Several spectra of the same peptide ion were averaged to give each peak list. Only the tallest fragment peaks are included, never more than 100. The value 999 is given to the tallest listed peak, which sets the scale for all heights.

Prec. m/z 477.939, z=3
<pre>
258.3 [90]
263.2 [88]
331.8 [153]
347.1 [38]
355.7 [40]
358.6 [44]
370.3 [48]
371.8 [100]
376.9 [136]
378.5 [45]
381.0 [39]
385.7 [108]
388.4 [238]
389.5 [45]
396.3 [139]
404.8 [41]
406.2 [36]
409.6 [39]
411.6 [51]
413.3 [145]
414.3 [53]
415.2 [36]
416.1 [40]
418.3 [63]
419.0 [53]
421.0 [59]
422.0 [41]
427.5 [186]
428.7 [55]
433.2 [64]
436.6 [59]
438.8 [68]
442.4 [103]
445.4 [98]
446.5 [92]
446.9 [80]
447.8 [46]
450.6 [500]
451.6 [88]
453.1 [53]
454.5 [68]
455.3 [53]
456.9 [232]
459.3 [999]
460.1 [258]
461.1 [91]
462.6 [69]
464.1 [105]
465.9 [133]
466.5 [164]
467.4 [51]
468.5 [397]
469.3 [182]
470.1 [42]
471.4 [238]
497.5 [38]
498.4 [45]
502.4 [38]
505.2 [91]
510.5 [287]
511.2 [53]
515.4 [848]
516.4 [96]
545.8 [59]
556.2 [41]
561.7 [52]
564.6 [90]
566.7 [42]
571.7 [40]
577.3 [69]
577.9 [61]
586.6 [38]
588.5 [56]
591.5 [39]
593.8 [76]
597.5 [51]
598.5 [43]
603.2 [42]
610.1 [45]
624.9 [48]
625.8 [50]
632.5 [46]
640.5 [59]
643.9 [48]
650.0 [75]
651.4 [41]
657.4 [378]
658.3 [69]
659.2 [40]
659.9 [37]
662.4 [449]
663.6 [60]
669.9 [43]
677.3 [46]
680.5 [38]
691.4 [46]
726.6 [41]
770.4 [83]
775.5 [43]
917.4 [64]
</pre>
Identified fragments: 418.3 [y4], 515.4 [y5], 258.3 [y5²⁺], 662.4 [y6], 331.8 [y6²⁺], 775.5 [y7], 388.4 [y7²⁺], 510.5 [y9²⁺], 413.3 [b4], 657.4 [b6], 770.4 [b7], 385.7 [b7²⁺], 459.3 [b8²⁺], 564.6 [b10²⁺], 396.3 [b4-NH3], 376.9 [b7-H2O²⁺], 414.3 [b4 isotope], 516.4 [y5 isotope], 658.3 [b6 isotope], 663.6 [y6 isotope]
Putative IDs:
#1 KVNAPFIM[+15.9949]PIASK 0.99
Theoretical neutral mass: 1430.7956 Da | Share of listed intensity explained: 42% | Backbone bonds with an ion: 6 of 12 | Stretches of unproven order: K1-A4, P5-F6, A11-K13

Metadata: The sample was obtained from Schizosaccharomyces pombe. Frag. method: CID. Expect fragment mass errors of up to 0.5 m/z.